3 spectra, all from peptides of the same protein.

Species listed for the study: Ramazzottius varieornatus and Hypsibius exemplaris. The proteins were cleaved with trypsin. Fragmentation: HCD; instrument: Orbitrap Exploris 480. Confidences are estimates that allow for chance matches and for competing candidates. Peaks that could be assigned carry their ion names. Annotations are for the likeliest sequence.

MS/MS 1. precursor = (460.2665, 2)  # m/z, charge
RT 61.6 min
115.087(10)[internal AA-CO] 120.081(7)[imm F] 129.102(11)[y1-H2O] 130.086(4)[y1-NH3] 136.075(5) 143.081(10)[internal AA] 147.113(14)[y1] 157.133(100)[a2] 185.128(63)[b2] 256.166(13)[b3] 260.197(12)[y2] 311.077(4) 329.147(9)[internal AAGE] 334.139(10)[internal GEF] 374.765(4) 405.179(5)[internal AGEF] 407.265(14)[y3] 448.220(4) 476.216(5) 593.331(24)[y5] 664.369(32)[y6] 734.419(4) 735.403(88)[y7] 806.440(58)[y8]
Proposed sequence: LAAAGEFLK
Match probability: 0.99
Next best: none in contention

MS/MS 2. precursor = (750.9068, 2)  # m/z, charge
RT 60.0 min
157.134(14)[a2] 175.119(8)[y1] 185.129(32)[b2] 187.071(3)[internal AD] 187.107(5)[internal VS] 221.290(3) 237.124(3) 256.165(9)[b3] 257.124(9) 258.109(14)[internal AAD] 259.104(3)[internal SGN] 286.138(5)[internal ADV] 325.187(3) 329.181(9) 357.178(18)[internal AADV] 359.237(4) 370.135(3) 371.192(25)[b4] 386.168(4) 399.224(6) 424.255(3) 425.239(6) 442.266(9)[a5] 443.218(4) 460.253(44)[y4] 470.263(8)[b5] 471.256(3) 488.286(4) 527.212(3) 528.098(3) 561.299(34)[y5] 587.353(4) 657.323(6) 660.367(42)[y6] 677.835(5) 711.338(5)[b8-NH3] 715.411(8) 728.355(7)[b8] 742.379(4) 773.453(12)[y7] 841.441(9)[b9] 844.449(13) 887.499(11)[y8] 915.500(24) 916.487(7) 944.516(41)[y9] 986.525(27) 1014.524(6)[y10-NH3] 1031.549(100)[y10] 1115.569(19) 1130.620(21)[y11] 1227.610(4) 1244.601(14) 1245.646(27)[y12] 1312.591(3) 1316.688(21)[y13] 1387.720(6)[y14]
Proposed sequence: IAADVSGNIVTPSTR
Match probability: 0.99
Next best: none in contention
Looks chimeric with: AGQEEAAEQVEALR/2 at m/z 750.87, with b3 257.124, b4 386.168, y4 488.286, y5 587.353, y6 715.411, y7 844.449, y9 986.525, y10 1115.569

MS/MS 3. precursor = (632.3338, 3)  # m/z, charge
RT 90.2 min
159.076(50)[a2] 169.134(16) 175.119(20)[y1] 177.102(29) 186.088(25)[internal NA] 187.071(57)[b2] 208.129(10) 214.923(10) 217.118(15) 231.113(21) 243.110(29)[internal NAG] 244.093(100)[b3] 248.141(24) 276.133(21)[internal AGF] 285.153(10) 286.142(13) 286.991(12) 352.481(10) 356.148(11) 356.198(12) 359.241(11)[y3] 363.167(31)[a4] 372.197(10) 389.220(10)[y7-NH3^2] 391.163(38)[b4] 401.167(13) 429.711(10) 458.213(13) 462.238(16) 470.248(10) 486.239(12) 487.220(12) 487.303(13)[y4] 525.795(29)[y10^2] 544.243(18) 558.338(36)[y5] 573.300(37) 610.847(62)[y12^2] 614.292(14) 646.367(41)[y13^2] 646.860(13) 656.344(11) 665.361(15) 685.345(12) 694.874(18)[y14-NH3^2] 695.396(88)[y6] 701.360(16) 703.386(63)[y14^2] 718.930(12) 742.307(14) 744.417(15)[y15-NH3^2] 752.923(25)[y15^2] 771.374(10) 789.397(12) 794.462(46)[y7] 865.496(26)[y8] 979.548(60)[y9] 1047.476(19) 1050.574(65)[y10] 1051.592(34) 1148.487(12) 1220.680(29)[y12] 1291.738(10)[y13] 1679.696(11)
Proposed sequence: DAGFVNAGLANAVHAQLAR
Match probability: 0.99
Next best: none in contention

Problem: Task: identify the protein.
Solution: FAD dependent oxidoreductase domain-containing protein (RvY_18535, A0A1D1W6H5, Ramazzottius varieornatus).

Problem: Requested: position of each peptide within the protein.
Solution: DAGFVNAGLANAVHAQLAR (92-110), IAADVSGNIVTPSTR (217-231), LAAAGEFLK (240-248).

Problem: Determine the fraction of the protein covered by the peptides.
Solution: Coverage 12% (43/363 residues).